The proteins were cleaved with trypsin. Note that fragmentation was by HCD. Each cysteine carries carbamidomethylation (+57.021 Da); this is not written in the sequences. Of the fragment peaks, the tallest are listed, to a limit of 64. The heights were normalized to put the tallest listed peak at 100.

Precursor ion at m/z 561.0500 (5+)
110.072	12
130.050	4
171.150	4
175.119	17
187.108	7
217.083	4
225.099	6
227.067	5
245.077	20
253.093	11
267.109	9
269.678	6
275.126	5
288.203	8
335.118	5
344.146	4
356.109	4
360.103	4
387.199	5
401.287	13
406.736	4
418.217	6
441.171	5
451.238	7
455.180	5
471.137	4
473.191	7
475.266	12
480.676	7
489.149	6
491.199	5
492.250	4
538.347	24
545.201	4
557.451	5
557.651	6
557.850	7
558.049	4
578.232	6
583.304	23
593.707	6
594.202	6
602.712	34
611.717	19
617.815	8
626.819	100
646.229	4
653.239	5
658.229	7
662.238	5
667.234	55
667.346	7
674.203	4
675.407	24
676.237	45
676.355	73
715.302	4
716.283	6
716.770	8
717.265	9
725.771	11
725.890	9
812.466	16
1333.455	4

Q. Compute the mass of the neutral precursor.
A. Neutral mass = 5 × (m/z − 1.00728) = 2800.214 Da.

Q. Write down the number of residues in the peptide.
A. 23 residues long.

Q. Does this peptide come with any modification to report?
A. Yes. Modification entry: acetylation on the N-terminus.

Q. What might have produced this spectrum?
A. [Acetyl]-SHSHQDEDEDEVVSSEHHHHILR (99%)

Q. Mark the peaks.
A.
110.072  imm(H)
130.050  b1
175.119  y1
187.108  VS internal
217.083  SE internal
225.099  HS internal
227.067  DE-H2O internal
245.077  DE internal
267.109  b2
269.678  y4++
275.126  HH internal
288.203  y2
344.146  DEV internal
360.103  DED internal
401.287  y3
406.736  y6++
418.217  y10+++
441.171  SSEH internal
451.238  y11+++
473.191  b4-H2O
475.266  y7++
480.676  b8-H2O++
489.149  DEDE internal
491.199  b4
538.347  y4
545.201  b9-H2O++
557.451  p-H2O^5
557.651  p-NH3^5
557.850  p-NH3^5 iso1
558.049  p-NH3^5 iso2
583.304  y9++
602.712  b10-H2O++
611.717  b10++
617.815  y10-H2O++
626.819  y10++
667.234  b11-H2O++
667.346  y11-H2O++
675.407  y5
676.237  b11++
676.355  y11++
716.283  b6-H2O
716.770  b12-H2O++
717.265  b6-NH3
725.771  b12++
725.890  y12++
812.466  y6
1333.455  b11-H2O

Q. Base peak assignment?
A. The m/z 626.819 peak is y10++, meaning the last 10 residues (SSEHHHHILR), charge 2+.

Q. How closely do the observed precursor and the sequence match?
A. Theory gives m/z 561.0510; the error is then -1.8 ppm.

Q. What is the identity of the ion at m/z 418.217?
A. That peak, m/z 418.217, is y10+++: the last 10 residues (SSEHHHHILR), charge 3+.